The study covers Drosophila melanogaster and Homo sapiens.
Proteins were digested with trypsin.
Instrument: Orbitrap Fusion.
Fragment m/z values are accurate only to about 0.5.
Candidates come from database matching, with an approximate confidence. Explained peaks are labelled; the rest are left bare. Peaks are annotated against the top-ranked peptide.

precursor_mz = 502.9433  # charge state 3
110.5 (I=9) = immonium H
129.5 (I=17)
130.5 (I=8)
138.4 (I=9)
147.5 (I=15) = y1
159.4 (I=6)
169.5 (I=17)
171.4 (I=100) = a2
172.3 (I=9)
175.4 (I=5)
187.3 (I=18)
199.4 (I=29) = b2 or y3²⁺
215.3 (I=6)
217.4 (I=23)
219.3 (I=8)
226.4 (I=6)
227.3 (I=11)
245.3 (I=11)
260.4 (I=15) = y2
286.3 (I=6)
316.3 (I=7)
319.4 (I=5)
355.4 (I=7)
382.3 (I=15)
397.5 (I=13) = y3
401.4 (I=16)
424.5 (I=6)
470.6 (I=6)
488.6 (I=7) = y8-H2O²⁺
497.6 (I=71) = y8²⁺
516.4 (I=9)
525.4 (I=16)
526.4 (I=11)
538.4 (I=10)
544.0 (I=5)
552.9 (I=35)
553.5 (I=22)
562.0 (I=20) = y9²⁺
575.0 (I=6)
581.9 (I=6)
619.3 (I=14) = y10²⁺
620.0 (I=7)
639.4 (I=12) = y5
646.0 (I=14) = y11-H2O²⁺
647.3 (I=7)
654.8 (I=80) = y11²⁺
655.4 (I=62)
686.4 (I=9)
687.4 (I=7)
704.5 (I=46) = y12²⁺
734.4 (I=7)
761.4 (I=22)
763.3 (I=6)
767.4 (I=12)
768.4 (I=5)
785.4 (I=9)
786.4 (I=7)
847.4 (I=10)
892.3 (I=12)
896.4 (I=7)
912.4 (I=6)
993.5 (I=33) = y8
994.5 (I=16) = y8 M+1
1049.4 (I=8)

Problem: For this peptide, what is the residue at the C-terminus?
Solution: Lysine, written K.

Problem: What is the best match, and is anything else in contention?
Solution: {"VVADEPEKIEHLK": "high"}

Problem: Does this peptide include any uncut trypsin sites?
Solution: Yes; the enzyme missed 1, after K8.